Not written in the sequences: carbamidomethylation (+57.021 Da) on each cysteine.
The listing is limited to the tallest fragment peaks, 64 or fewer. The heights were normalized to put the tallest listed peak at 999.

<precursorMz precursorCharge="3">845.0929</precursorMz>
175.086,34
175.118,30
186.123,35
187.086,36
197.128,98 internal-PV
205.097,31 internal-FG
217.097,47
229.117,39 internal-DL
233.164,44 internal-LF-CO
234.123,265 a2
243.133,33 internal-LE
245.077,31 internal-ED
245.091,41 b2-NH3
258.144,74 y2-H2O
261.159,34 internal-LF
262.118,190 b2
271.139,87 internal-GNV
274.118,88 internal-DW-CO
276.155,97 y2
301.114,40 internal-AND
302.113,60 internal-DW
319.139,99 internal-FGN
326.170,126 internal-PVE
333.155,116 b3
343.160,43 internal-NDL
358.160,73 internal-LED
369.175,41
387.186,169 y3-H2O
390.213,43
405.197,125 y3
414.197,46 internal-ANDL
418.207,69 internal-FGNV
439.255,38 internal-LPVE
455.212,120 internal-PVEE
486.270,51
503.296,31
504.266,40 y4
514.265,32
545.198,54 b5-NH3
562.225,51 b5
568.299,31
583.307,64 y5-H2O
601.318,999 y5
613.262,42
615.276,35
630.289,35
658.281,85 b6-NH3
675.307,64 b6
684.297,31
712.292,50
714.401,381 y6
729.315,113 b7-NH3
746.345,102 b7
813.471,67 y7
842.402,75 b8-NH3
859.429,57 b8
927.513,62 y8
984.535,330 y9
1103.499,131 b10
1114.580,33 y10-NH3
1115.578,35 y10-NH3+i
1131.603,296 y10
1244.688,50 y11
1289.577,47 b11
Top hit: NFANDLALEDWLFGNVLPVEEK [firm]
Calculated mass: 2532.2537 Da
Mass error: +1.3 ppm
Intensity explained: 90%
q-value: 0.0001
Organism: Acetivibrio thermocellus
Precursor neutral mass: 2532.257 Da
Residues whose order the peaks leave open: N1-F2, N4-D5, E9-D10, E21-K22

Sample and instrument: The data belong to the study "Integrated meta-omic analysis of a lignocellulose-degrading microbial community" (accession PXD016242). Experimental condition: organism: SEM1b microbial consortium (Ruminiclostridium thermocellum, Coprothermobacter proteolyticus, Methanothermobacter thermautotrophicus and others); material: cells from culture; medium: spruce cellulose medium; time: 18 h. The digest was prepared with trypsin. Instrument: Q Exactive; fragmentation: HCD.